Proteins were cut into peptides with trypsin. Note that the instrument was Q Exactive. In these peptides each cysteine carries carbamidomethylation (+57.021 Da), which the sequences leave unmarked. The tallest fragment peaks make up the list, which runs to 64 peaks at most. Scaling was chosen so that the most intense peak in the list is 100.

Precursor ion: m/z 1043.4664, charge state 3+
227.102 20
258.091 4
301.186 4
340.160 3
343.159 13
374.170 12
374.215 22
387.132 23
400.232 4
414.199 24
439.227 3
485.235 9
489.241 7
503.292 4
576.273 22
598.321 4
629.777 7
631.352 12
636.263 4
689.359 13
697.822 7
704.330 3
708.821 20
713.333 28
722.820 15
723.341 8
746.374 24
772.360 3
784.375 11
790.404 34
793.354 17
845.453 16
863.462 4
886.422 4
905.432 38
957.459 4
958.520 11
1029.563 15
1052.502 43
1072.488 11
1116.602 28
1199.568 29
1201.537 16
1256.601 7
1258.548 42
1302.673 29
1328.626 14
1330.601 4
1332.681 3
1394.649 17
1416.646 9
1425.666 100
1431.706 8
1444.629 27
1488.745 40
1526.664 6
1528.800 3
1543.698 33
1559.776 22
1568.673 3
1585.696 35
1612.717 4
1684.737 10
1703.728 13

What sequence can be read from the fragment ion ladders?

The precursor m/z of 1043.4664 at charge 3+ translates to a neutral mass of 3127.377 Da.

Here is the y series, read from the C-terminus and starting from water plus a proton (19.018):
y ion 374.215: +355.197 = an open gap
y ion 489.241: +115.026 = D
y ion 576.273: +87.032 = S
y ion 689.359: +113.086 = L/I
y ion 790.404: +101.045 = T
y ion 905.432: +115.028 = D
y ion 1052.502: +147.070 = F
y ion 1199.568: +147.066 = F
y ion 1328.626: +129.058 = E
y ion 1425.666: +97.040 = P
y ion 1585.696: +160.030 = C(+57.02)
Between the last y ion and the whole peptide (MH+): 1542.69 = an open gap

b fragments, read from the N-terminus, starting with one proton (1.007):
b ion 340.160: +339.153 = an open gap
b ion 439.227: +99.067 = V
b ion 886.422: +447.195 = an open gap
b ion 957.459: +71.037 = A
b ion 1072.488: +115.029 = D
b ion 1201.537: +129.049 = E
b ion 1258.548: +57.011 = G
b ion 1444.629: +186.081 = W
b ion 1543.698: +99.069 = V
b ion 1703.728: +160.030 = C(+57.02)

So far the sequence reads [339.153]V[447.195]ADEGWVCPEFFDTLSD[355.197], with masses in place of the unread parts. Each L may be isoleucine.

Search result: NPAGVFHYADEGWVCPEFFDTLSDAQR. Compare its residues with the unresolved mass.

339.153 Da is NPAG, whose residues add up to 339.154.
447.195 Da is FHY, whose residues add up to 447.191.
355.197 Da is AQR, whose residues add up to 355.197.
The whole peptide comes to 3127.377 Da, against 3127.377 measured.

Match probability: 0.99
Ion assignments:
- 227.10: internal PE
- 258.09: internal CP
- 340.16: b4
- 374.17: internal PEF
- 374.22: y3
- 387.13: internal CPE
- 439.23: b5
- 489.24: y4
- 576.27: y5
- 629.78: b12^2
- 636.26: internal PEFFD
- 689.36: y6
- 704.33: y12-H2O^2
- 713.33: y12^2
- 722.82: b13^2
- 772.36: b14^2
- 790.40: y7
- 793.35: y13^2
- 886.42: b8
- 905.43: y8
- 957.46: b9
- 1052.50: y9
- 1072.49: b10
- 1199.57: y10
- 1201.54: b11
- 1258.55: b12
- 1328.63: y11
- 1425.67: y12
- 1444.63: b13
- 1526.66: b14-NH3
- 1543.70: b14
- 1568.67: y13-NH3
- 1585.70: y13
- 1703.73: b15